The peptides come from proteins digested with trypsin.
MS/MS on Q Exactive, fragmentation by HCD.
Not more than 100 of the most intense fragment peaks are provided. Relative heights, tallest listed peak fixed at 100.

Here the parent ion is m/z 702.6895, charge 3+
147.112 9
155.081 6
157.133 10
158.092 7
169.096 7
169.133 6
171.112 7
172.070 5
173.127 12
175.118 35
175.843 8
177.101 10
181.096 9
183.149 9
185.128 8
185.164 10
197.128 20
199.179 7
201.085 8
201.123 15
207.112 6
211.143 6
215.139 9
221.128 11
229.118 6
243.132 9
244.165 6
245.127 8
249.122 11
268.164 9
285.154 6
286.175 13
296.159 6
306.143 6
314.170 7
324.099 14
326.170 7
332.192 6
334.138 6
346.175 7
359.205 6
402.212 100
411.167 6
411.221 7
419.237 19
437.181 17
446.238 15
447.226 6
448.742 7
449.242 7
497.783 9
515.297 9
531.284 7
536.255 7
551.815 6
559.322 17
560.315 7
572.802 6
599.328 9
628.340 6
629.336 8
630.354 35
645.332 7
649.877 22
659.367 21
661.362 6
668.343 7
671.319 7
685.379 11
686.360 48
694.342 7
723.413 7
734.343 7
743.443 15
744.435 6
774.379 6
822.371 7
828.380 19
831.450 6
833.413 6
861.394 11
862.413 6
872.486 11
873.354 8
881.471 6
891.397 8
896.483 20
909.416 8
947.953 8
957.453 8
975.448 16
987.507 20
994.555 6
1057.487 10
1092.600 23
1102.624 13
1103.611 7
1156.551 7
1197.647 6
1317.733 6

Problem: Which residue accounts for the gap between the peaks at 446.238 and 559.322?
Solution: Peak-to-peak difference 113.084; matches leucine or isoleucine (L/I), residue mass 113.084.

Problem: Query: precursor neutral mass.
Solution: That works out to 2105.047 Da: (m/z − 1.00728) × 3.

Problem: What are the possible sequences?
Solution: YC(cam)LVTGGTGPLDELAINGQK
Est. probability: 99%

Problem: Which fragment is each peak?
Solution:
y1 147.112
b2 324.099
y3 332.192
b3 437.181
y4 446.238
b4 536.255
y5 559.322
y11^2 599.328
y6 630.354
y7 743.443
y8 872.486
b9-H2O 891.397
b9 909.416
y9 987.507
y11 1197.647

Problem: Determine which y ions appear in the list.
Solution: y1, y3, y4, y5, y6, y7, y8, y9 and y11.

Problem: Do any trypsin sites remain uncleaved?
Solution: None.